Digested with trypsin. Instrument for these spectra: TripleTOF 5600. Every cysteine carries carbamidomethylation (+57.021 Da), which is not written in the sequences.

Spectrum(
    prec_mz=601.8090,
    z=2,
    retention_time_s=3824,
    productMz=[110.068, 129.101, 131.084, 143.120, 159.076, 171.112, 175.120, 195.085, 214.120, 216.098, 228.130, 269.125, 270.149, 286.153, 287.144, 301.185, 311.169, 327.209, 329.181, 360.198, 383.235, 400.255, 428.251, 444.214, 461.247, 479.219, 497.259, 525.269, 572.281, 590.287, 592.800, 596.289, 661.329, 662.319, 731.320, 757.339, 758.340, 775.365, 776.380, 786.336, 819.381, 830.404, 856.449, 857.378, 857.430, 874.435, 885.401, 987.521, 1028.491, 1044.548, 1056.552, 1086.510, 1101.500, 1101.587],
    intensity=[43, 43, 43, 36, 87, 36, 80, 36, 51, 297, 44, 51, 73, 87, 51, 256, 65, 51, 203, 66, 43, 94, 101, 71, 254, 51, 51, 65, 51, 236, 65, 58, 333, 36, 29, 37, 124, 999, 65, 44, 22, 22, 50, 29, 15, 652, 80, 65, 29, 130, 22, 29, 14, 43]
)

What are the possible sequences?
#1 TGGLVNAETGQR (0.99)

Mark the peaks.
y1 = 175.120; y3 = 360.198; y4 = 461.247; y5 = 590.287; y6 = 661.329; y7 = 775.365; y8 = 874.435; y9 = 987.521; y10 = 1044.548; b2 = 159.076; b3 = 216.098; b4 = 329.181; b5 = 428.251; b11 = 1028.491; y2-NH3 = 286.153; y4-NH3 = 444.214; y5-H2O = 572.281; y7-NH3 = 758.340; b4-H2O = 311.169; b6-NH3 = 525.269; a2 = 131.084; a4 = 301.185; a5 = 400.255; precursor-H2O^2 = 592.800; int. GL-CO = 143.120; int. GL = 171.112; int. VN = 214.120

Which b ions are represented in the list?
b2, b3, b4, b5 and b11.

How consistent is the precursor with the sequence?
The deviation from the calculated m/z of 601.8098 is -1.4 ppm.

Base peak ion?
The ion y7 gives the peak at m/z 775.365; it corresponds to the last 7 residues (NAETGQR), charge 1+.